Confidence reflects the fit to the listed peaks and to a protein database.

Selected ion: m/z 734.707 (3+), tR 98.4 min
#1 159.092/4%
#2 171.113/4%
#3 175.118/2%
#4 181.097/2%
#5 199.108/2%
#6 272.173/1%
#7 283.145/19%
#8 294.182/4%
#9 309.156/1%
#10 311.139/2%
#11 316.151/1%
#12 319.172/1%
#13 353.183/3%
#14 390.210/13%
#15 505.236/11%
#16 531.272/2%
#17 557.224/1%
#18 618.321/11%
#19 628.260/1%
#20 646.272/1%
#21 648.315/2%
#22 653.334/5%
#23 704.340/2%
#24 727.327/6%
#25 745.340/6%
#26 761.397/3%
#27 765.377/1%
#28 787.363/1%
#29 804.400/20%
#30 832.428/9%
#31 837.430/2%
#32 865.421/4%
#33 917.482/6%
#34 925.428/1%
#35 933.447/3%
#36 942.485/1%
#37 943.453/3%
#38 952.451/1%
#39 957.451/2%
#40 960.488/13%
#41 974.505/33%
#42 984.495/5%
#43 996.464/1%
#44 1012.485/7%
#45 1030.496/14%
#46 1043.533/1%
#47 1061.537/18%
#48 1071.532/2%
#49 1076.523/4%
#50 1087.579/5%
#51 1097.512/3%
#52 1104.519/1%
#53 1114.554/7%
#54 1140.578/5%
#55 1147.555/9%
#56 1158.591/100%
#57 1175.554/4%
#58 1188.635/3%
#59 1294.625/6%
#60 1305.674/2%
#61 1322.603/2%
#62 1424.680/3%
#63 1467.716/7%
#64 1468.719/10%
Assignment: VATEDTGAPTATIGLWIDAGSR
Match probability: 99%
Modified residues: none
Explained intensity: 30%
Backbone bonds with an ion: 12 of 21
Measured neutral mass: 2201.099 Da
Residues the ladder does not order: V1-A2, T3-A8, P9-A11, G20-S21
Assigned peaks:
175.118: y1 +R
319.172: y3 +GS
390.210: y4 +A
505.236: y5 +D
618.321: y6 +I
804.400: y7 +W
917.482: y8 +L
974.505: y9 +G
1087.579: y10 +I
1188.635: y11 +T
171.113: b2 +VA
745.340: b8
727.327: b8-H2O
925.428: b10-H2O
996.464: b11-H2O
1097.512: b12-H2O
159.092: imm. W

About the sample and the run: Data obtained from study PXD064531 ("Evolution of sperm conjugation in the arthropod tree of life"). Sample conditions: organism: Cuerna striata; material: spermatostyles (pooled from several males); extract: SDS-PAGE gel slice, in-gel tryptic digest; fraction: gel slice 3. Protease for the digest: trypsin. The data come from Orbitrap Fusion Lumos.